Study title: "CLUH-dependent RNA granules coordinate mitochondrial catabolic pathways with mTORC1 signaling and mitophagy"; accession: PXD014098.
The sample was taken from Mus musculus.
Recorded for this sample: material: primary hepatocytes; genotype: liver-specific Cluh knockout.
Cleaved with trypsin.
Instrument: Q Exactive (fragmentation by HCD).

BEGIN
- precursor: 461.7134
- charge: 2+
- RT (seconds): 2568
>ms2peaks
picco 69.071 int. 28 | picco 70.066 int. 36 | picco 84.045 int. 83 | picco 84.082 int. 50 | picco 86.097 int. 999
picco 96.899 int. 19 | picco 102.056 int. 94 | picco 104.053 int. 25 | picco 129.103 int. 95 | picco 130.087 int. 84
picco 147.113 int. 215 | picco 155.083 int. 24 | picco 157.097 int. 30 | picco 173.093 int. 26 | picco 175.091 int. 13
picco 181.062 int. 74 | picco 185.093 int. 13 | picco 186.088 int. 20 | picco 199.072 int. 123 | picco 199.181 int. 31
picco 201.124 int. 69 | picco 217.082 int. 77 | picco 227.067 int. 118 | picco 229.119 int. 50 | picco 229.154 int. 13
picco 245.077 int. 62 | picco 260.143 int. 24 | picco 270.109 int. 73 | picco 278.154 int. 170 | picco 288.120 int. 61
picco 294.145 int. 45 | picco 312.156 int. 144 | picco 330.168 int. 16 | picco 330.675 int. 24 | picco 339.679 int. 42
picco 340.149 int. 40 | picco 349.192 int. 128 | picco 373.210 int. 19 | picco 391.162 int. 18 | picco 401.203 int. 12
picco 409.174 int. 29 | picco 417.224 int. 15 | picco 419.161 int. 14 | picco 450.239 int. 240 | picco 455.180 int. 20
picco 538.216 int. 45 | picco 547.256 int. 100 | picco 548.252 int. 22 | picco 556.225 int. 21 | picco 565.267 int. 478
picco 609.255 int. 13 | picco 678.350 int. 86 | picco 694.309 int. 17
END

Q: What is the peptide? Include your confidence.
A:
1. EDIDTAMK [99%]

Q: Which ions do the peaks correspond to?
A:
84.045  imm E-H2O
84.082  imm K-NH3
86.097  imm L/I
102.056  a1
104.053  imm M
129.103  y1-H2O
130.087  y1-NH3
147.113  y1
155.083  int TA-H2O
173.093  int TA
201.124  int DI-CO
217.082  a2
227.067  b2-H2O
229.119  int DI
245.077  b2
260.143  y2-H2O
270.109  int DTA-H2O
278.154  y2
288.120  int DTA
330.168  a3
330.675  y6-H2O++
339.679  y6++
340.149  b3-H2O
349.192  y3
401.203  int IDTA
419.161  int DTAM
450.239  y4
455.180  b4-H2O
547.256  y5-H2O
556.225  b5-H2O
565.267  y5
678.350  y6

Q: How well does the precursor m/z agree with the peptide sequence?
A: theoretical_mz=461.7130; error=+1.0 ppm.

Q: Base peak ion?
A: Assignment for m/z 86.097: imm L/I, i.e. the immonium ion of leucine or isoleucine.

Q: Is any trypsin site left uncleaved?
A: No, none.

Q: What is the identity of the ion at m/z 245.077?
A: The annotation at m/z 245.077 is b2, which stands for the first 2 residues (ED), charge 1+.